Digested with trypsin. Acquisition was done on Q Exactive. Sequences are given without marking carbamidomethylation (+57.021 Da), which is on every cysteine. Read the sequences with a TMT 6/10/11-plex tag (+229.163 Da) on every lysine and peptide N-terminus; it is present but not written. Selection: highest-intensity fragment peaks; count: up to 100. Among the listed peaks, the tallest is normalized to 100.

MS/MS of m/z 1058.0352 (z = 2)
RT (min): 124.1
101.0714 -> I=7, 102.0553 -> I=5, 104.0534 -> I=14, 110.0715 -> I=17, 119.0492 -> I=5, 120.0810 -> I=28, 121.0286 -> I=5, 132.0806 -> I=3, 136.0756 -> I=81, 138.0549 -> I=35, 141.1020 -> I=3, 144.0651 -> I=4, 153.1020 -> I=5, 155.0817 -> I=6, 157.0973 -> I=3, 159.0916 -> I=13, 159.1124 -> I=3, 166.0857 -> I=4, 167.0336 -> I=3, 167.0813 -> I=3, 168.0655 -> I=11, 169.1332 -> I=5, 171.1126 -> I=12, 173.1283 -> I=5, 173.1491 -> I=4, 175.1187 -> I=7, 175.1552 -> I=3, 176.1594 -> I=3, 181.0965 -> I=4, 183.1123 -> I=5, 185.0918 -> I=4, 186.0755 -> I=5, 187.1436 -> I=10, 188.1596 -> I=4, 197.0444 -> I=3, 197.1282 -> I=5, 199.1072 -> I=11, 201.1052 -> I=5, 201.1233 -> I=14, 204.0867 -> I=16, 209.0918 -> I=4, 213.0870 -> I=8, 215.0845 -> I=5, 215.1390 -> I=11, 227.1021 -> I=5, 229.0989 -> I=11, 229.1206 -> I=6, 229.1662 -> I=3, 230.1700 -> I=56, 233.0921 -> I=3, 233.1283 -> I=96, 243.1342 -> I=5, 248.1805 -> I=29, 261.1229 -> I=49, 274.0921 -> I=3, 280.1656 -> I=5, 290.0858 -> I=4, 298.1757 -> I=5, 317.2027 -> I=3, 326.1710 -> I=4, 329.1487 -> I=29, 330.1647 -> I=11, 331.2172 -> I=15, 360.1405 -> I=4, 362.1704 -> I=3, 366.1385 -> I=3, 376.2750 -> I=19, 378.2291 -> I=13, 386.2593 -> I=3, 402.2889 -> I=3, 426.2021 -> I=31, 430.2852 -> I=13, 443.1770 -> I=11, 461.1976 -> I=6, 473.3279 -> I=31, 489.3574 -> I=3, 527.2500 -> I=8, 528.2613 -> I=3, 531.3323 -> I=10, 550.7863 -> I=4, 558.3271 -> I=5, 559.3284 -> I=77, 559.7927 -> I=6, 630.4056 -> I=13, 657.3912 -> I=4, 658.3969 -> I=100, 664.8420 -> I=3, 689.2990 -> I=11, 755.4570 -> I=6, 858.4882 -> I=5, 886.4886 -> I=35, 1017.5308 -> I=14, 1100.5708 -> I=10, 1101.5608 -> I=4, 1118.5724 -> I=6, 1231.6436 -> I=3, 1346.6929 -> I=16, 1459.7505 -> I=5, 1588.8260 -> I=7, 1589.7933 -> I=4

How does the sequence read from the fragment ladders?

With a charge of 2+, the precursor at m/z 1058.0352 amounts to 2114.056 Da as a neutral molecule.

y series, read from the C-terminus, starting from water plus a proton (19.018):
y1 166.0857: +147.0679 = F
y2 329.1487: +163.0630 = Y
y3 426.2021: +97.0534 = P
y4 527.2500: +101.0479 = T
Final y -> MH+: 1587.81 = an open gap

Series: b; read from: N-terminus; start: a proton (1.007):
b1 331.2172: +330.2099 = T with the terminal +229.16
b2 430.2852: +99.0680 = V
b3 559.3284: +129.0432 = E
b4 658.3969: +99.0685 = V
b6 886.4886: +228.0917 = possibly D + L/I, or E + V, or M + P, or N + N
b7 1017.5308: +131.0422 = M
b8 1118.5724: +101.0416 = T
b10 1346.6929: +228.1205 = possibly D + L/I, or E + V
b12 1588.8260: +242.1331 = possibly E + L/I

Partial sequence: TVEV[gap 228.0917]MT[gap 228.1205][gap 242.1331]TPYF.

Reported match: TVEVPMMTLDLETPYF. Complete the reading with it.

- PM: calculated 228.093, observed 228.0917
- LD: calculated 228.111, observed 228.1205
- LE: calculated 242.127, observed 242.1331
The peptide's calculated mass is 2114.052 Da.

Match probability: 99%
Identified fragments: 658.3969 is b4; 233.1283 is int. PY-CO; 136.0756 is immonium Y; 559.3284 is b3; 230.1700 is intact tag; 261.1229 is int. PY; 886.4886 is b6; 426.2021 is y3; 329.1487 is y2; 120.0810 is immonium F; 1346.6929 is b10; 331.2172 is b1; 104.0534 is immonium M; 1017.5308 is b7; 630.4056 is a4; 430.2852 is b2; 171.1126 is int. TP-CO; 689.2990 is int. PMMTLD; 330.1647 is int. TLD; 199.1072 is int. TP; 215.1390 is int. TL; 229.0989 is int. PM; 187.1436 is int. TL-CO; 531.3323 is a3; 1100.5708 is b8-H2O; 527.2500 is y4; 1588.8260 is b12; 1118.5724 is b8; 169.1332 is int. VP-CO; 201.1052 is int. PM-CO; 243.1342 is int. LE; 102.0553 is immonium E; 197.1282 is int. VP; 360.1405 is int. PMM; 326.1710 is int. EVP; 181.0965 is int. TP-H2O; 166.0857 is y1; 402.2889 is a2; 362.1704 is int. TPY